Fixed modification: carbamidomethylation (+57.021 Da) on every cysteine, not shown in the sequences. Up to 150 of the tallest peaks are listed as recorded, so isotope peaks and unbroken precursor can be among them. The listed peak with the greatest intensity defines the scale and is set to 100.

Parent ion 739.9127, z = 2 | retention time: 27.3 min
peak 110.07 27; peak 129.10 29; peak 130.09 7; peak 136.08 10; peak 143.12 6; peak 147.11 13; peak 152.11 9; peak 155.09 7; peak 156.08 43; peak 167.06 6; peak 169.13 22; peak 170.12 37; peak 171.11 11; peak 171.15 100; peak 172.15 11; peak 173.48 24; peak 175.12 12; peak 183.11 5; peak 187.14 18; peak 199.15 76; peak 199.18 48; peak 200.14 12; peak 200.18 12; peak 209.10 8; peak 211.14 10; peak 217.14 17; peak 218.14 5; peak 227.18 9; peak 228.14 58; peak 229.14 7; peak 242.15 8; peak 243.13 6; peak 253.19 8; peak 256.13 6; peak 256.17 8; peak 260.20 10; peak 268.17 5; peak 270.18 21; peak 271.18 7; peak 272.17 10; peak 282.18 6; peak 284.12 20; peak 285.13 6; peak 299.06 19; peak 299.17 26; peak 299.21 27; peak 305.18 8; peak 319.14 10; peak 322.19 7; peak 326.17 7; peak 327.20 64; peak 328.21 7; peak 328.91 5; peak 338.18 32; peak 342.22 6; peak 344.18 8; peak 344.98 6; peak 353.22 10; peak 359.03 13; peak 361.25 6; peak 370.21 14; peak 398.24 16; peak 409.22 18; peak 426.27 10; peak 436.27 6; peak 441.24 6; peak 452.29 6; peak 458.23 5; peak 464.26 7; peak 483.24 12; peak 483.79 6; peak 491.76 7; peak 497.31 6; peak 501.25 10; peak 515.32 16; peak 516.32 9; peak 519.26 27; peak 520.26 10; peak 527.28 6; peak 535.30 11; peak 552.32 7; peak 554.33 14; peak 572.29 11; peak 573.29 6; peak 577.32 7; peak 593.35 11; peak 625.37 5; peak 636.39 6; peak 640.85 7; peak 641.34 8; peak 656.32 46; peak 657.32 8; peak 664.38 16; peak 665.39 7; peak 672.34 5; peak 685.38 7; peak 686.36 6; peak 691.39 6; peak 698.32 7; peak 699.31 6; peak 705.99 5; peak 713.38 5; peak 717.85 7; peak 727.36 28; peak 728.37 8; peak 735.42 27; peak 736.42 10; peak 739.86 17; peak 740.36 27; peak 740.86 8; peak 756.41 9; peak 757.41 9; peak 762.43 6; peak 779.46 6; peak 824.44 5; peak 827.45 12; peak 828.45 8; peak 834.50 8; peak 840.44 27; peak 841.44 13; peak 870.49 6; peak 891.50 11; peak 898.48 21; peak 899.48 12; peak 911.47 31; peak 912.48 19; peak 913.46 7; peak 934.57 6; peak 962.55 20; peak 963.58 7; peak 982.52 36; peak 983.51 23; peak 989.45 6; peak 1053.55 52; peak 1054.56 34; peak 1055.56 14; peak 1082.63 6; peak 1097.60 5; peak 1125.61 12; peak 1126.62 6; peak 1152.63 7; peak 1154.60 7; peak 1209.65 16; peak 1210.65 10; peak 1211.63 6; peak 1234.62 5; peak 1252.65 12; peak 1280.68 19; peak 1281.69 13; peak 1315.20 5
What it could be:
#1 VVAGVAAALAHK(+72.02)YH, probability 0.90
Modified residues: lactylation on K12
Theoretical neutral mass: 1477.8041 Da
Intensity explained: 51%
Backbone bonds with an ion: 12 of 13
Order not shown by the fragments: none
What each peak is: H immonium at 110.07 | Y immonium at 136.08 | int. VA-CO at 143.12 | y1 at 156.08 | int. VA at 171.11 | a2 at 171.15 | a2 13C at 172.15 | b2 at 199.15 | int. AH at 209.10 | int. VAG at 228.14 | int. VAG 13C at 229.14 | int. VAA at 242.15 | int. AAL at 256.17 | b3 at 270.18 | int. AGVA at 299.17 | a4 at 299.21 | y2 at 319.14 | int. LAH at 322.19 | b4 at 327.20 | b4 13C at 328.21 | int. HK(+72.02) at 338.18 | int. AHK(+72.02) at 409.22 | b5 at 426.27 | y8²⁺ at 491.76 | b6 at 497.31 | y3-H2O at 501.25 | y3 at 519.26 | y3 13C at 520.26 | y9²⁺ at 527.28 | int. AHK(+72.02)Y at 572.29 | int. AHK(+72.02)Y 13C at 573.29 | y12²⁺ at 640.85 | y4 at 656.32 | y4 13C at 657.32 | y5 at 727.36 | y6 at 840.44 | y6 13C at 841.44 | y7 at 911.47 | y7 13C at 912.48 | y8 at 982.52 | y8 13C at 983.51 | y9 at 1053.55 | y9 13C at 1054.56 | y9 13C2 at 1055.56 | y10 at 1152.63 | y11 at 1209.65 | y11 13C at 1210.65 | y12 at 1280.68 | y12 13C at 1281.69

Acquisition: The biological source of the sample is Mus musculus. Enzymatic digestion was performed using trypsin. Spectra were recorded on Q Exactive Plus using HCD fragmentation.